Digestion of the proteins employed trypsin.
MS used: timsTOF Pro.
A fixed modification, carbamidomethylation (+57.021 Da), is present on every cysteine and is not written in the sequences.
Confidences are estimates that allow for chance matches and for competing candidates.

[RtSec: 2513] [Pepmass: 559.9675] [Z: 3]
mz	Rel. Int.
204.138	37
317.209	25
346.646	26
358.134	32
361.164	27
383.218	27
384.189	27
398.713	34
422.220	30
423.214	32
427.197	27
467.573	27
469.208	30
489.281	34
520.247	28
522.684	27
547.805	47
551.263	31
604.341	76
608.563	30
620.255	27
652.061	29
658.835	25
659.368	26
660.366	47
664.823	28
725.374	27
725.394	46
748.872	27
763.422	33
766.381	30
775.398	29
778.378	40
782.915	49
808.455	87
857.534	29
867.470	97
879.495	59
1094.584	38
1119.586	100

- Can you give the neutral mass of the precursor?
  From (m/z − 1.00728) × 3 we get 1676.881 Da.

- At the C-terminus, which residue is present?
  K, lysine.

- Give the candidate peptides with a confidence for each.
    LDNQIQVAHNVEIGK	99%

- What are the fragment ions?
  y_2 at 204.14 | y_6 at 659.37 | y_7²⁺ at 398.71 | y_8 at 867.47 | y_10 at 1094.58 | y_10²⁺ at 547.81 | y_11²⁺ at 604.34 | y_13²⁺ at 725.39 | y_14²⁺ at 782.92 | internal DNQ at 358.13

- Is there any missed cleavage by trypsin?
  Zero.